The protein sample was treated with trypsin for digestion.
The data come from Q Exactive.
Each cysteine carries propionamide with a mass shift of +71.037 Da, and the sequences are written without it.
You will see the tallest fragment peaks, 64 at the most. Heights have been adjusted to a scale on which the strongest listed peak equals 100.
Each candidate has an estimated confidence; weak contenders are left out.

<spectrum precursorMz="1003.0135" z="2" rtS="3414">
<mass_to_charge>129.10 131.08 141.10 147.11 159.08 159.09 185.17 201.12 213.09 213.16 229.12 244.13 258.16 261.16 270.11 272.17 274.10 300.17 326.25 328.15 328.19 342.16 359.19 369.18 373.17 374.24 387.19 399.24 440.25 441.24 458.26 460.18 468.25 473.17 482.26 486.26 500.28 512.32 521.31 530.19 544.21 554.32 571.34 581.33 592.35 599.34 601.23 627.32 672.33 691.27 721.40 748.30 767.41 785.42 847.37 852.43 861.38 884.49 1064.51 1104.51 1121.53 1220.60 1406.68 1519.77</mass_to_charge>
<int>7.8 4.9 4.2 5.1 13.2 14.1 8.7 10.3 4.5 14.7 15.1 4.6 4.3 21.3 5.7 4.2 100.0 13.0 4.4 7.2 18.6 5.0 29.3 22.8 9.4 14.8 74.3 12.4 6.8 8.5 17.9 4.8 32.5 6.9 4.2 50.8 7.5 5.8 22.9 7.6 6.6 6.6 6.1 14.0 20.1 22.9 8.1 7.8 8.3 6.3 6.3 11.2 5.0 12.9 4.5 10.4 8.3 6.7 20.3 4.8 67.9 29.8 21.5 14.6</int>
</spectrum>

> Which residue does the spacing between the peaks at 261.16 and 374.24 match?
The distance between the peaks is 113.08, which fits the residue mass of leucine or isoleucine (L/I), 113.08.

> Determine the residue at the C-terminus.
Lysine (K)

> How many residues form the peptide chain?
Length: 18 residues.

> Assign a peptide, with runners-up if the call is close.
- SADLVLWVGPDMEAFLNK 99%

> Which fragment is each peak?
mz,ion
129.10,y1-H2O
131.08,a2
147.11,y1
159.08,b2
159.09,Imm-W
185.17,internal LV-CO
201.12,internal DL-CO
213.09,internal PD
213.16,internal LV
229.12,internal DL
244.13,y2-NH3
261.16,y2
270.11,internal GPD
272.17,internal LW-CO
274.10,b3
300.17,internal LW
326.25,internal LVL
328.19,internal DLV
359.19,a4
369.18,b4-H2O
374.24,y3
387.19,b4
458.26,a5
468.25,b5-H2O
473.17,internal PDME
486.26,b5
521.31,y4
544.21,internal PDMEA
571.34,a6
581.33,b6-H2O
592.35,y5
599.34,b6
691.27,internal PDMEAF
767.41,b7-H2O
785.42,b7
852.43,y7
884.49,b8
1064.51,y9
1104.51,y10-NH3
1121.53,y10
1220.60,y11
1406.68,y12
1519.77,y13

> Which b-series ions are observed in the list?
b2, b3, b4, b5, b6, b7 and b8.

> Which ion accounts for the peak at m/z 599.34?
The peak at m/z 599.34 comes from b6, that is, the first 6 residues (SADLVL), charge 1+.